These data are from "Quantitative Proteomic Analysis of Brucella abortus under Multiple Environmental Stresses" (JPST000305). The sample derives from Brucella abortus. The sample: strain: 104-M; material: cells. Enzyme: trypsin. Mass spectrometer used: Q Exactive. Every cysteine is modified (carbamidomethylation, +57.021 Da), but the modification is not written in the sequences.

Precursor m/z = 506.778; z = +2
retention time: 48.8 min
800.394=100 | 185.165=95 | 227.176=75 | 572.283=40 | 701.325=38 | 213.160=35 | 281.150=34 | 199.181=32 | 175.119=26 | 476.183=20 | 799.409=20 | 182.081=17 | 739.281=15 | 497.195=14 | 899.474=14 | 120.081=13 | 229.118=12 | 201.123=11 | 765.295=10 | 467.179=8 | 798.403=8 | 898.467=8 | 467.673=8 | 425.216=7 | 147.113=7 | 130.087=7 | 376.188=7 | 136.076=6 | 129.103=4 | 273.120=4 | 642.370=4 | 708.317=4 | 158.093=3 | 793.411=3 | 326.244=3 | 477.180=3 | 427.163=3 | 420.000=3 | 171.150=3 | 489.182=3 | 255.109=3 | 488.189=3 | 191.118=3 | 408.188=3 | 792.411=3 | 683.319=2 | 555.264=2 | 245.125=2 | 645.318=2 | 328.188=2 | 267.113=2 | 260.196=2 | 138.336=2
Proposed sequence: LVVEFYSR (99%)
Formula: C48H73N11O13 | Calculated mass: 1011.5389 Da | Intensity explained: 53% | Bonds covered: 5 of 7 | Taxon: Brucella abortus | Specificity: one end was not made by the enzyme | Order not shown by the fragments: L1-V2, Y6-S7
Peak labels: {"y1": 175.119, "y3": 425.216, "y4": 572.283, "y5": 701.325, "y6": 800.394, "b2": 213.160, "y1-NH3": 158.093, "y2-NH3": 245.125, "y3-NH3": 408.188, "y5-H2O": 683.319, "a2": 185.165, "internal-VE-CO": 201.123, "internal-VE": 229.118, "internal-VVE": 328.188, "internal-VEF": 376.188, "imm(F)": 120.081, "imm(Y)": 136.076}